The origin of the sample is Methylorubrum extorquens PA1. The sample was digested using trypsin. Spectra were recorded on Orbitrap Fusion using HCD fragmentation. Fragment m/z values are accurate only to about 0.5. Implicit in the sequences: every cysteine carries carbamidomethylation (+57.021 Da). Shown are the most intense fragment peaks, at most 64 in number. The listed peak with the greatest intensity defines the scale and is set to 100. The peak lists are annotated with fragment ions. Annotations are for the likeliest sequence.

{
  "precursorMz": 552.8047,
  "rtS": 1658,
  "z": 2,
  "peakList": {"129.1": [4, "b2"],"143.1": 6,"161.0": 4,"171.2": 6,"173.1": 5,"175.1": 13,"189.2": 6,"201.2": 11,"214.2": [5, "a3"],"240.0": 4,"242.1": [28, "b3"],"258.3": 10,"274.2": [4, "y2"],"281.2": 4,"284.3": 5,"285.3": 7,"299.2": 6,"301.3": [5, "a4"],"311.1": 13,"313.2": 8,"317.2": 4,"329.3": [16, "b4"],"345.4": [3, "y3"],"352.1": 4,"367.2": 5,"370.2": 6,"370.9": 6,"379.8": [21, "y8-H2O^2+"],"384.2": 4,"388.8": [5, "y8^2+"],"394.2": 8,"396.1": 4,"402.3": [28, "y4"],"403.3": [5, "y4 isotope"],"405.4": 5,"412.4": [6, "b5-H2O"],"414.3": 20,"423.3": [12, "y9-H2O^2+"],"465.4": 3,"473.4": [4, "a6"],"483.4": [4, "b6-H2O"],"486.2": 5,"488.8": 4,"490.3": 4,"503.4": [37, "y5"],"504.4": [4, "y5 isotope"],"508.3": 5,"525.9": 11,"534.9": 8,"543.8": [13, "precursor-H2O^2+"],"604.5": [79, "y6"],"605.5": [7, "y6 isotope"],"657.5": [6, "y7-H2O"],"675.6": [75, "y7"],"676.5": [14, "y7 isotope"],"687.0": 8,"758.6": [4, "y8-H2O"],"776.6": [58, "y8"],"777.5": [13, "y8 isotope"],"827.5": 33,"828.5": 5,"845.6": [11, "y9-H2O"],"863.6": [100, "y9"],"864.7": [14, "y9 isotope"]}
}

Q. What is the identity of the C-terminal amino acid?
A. Residue: arginine (R).

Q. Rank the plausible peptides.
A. AGISTATTGAVR (0.99)

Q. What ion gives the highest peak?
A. m/z 863.6 represents y9, namely the last 9 residues (STATTGAVR), charge 1+.

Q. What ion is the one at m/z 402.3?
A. Peak at m/z 402.3, assigned y4: the last 4 residues (GAVR), charge 1+.

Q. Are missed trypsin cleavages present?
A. No.